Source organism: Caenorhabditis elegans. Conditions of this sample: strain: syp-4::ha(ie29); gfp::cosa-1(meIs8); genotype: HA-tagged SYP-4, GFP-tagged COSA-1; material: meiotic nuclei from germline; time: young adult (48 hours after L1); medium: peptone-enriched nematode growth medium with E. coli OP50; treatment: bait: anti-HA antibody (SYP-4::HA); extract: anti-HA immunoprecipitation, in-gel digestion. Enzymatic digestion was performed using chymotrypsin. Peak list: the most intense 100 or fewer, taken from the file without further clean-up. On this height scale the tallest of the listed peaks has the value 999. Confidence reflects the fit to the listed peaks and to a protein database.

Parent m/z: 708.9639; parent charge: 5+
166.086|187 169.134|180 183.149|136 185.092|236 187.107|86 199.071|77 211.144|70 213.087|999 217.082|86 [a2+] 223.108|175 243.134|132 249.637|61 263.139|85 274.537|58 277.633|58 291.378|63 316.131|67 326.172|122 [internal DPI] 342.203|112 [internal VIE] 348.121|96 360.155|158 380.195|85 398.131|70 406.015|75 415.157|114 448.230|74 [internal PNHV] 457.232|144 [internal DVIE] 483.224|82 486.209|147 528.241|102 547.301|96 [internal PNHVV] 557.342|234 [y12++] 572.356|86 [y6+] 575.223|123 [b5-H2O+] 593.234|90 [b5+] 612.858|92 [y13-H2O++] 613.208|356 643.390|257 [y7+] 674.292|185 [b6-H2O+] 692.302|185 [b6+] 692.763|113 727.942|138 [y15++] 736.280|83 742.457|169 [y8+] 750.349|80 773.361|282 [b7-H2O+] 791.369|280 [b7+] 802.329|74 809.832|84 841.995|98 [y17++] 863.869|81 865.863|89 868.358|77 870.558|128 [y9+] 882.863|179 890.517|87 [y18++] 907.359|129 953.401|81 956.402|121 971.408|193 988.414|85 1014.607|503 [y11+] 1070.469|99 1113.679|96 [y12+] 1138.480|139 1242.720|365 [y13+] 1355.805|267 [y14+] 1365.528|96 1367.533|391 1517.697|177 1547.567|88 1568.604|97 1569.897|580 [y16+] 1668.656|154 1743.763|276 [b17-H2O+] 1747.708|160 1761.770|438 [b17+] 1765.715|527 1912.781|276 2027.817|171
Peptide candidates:
#1 EDPNHVVPDTGAKGDNDPIDVIEVGSKVAGRGAVL, 0.90
Modified residues: none
Elemental formula: C151H246N44O54
Monoisotopic mass: 3539.7856 Da
Backbone bonds with an ion: 15 of 34
Precursor neutral mass: 3539.783 Da